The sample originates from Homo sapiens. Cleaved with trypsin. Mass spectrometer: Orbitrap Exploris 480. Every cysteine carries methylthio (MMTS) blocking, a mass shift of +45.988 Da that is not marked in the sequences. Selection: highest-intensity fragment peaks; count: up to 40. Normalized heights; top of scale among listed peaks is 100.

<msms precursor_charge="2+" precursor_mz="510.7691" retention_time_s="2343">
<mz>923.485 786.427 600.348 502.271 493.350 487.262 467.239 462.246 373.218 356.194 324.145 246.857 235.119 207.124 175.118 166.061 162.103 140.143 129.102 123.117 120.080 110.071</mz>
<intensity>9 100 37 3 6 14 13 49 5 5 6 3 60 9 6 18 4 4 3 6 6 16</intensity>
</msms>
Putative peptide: PHWLNPTR
P(correct): 90%
Molecular formula: C47H69N15O11 | Calculated mass: 1019.5301 Da | Precursor error: -6.3 ppm | Matched intensity: 83% | From protein: Pappalysin-1 (PAPPA, Q13219) | Species: Homo sapiens | Termini: one end was not made by the enzyme | Order taken from the database: P6-T7
Annotated peaks:
immonium H	110.07
y1	175.12
a2	207.12
b2	235.12
int(HW)	324.15
y3-NH3	356.19
y3	373.22
y7²⁺	462.25
y4	487.26
y5	600.35
y6	786.43
y7	923.49